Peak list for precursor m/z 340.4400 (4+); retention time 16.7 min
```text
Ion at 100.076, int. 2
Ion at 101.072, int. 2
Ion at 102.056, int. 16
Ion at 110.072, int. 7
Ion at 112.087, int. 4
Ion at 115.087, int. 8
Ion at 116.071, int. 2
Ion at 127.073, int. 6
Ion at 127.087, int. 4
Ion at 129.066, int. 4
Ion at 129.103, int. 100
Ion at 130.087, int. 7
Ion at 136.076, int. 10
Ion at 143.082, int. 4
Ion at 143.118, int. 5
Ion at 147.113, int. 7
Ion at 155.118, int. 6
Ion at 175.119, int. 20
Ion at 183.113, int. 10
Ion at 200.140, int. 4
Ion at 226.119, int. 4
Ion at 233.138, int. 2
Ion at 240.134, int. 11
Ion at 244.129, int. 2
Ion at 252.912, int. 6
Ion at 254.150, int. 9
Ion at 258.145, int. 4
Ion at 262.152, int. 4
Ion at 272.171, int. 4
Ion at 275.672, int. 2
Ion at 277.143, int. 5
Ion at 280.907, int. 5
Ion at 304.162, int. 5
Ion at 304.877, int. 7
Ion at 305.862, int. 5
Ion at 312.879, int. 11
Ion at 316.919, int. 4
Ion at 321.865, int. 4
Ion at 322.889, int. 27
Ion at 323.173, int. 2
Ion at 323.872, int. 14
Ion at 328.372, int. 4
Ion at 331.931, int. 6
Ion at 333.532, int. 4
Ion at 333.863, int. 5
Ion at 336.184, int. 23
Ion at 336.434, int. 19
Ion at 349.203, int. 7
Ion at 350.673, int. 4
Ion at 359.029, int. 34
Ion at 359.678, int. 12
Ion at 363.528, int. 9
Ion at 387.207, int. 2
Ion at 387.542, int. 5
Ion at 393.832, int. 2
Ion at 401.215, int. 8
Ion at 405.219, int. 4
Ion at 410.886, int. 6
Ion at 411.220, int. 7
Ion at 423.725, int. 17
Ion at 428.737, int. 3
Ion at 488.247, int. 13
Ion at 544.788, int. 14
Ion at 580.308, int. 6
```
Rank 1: KAALEKEREER, probability 99%
Modified residues: none
Molecular formula: C56H99N19O20
Calculated monoisotopic mass: 1357.7314 Da
Matched intensity: 35%
Cleavages seen: 8 of 10
Source protein: Deubiquitinase OTUD6B (OTUD6B, Q8N6M0)
Protein positions: 108-118
Species: Homo sapiens
Neutral mass: 1357.731 Da
Ion assignments: 175.12 y1; 304.16 y2; 359.68 y5^2+; 423.73 y6^2+; 488.25 y7^2+; 544.79 y8^2+; 363.53 y8^3+; 580.31 y9^2+; 387.21 y9^3+; 410.89 y10^3+; 200.14 b2; 350.67 y5-H2O^2+; 183.11 b2-NH3; 254.15 b3-NH3; 127.09 b3-H2O^2+; 336.18 parent-NH3^4+; 102.06 imm(E); 112.09 imm(R-NH3); 336.43 parent-NH3^4+ isotope; 411.22 y10^3+ isotope

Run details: Organism: Homo sapiens. Peptides were generated by digestion with trypsin. Fragmentation mode: HCD.